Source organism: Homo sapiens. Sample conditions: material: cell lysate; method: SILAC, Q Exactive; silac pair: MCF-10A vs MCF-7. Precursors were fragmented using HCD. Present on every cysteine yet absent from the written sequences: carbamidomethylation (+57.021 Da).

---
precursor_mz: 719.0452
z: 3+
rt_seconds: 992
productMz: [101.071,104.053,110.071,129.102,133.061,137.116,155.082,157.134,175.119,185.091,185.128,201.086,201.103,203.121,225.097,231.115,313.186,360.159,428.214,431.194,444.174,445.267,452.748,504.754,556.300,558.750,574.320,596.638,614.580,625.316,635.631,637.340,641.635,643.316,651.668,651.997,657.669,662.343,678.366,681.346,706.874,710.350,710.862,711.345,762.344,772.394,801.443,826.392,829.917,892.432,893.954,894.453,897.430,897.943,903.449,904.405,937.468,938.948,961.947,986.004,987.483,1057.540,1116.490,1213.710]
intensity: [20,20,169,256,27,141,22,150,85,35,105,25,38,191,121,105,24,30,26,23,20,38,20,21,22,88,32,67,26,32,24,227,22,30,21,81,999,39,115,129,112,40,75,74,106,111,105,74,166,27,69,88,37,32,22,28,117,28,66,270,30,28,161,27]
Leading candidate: LAPSKDMGPPKENKKETER (confident, 99%)
Modified residues: none; Monoisotopic mass: 2154.1103 Da; Mass error: +1.6 ppm; Explained intensity: 48%; Organism: Homo sapiens; Observed mass: 2154.114 Da; Order taken from the database: P9-E12, N13-K14, K15-E18
Labelled peaks: 175.12 = y1; 662.34 = y5; 452.75 = y7++; 678.37 = y11++; 706.87 = y12++; 772.39 = y13++; 829.92 = y14++; 893.95 = y15++; 937.47 = y16++; 625.32 = y16+++; 986.00 = y17++; 657.67 = y17+++; 681.35 = y18+++; 185.13 = b2; 157.13 = a2; 313.19 = int PSK; 428.21 = int PSKD; 104.05 = imm M; 894.45 = y15++ isotope